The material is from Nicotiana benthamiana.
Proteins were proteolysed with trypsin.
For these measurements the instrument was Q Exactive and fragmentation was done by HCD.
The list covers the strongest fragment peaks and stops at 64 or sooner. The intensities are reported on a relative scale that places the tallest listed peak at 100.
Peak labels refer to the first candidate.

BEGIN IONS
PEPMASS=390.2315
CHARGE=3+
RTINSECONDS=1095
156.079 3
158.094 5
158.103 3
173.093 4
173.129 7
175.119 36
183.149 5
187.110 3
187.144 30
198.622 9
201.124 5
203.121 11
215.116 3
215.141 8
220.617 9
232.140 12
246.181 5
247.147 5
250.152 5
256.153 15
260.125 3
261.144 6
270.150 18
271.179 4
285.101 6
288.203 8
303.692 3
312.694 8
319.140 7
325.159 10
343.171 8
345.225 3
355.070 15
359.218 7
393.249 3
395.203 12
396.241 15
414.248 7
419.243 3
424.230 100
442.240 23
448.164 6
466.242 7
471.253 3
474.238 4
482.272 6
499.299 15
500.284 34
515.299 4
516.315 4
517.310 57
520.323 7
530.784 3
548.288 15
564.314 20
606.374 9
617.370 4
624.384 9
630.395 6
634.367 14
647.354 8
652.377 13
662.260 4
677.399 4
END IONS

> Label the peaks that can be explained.
158.094 y(1)-NH3, 175.119 y(1), 187.144 internal-TI-CO, 215.141 internal-TI, 250.152 y(4)-H2O++, 261.144 b(5)-H2O++, 270.150 b(5)++, 271.179 y(2)-NH3, 288.203 y(2), 325.159 b(3)-H2O, 343.171 b(3), 414.248 a(4), 424.230 b(4)-H2O, 442.240 b(4), 499.299 y(4)-H2O, 500.284 y(4)-NH3, 517.310 y(4), 520.323 y(9)++, 624.384 a(6), 630.395 y(5), 634.367 b(6)-H2O, 652.377 b(6)

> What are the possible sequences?
EGRVPLQTIR (confidence 99%)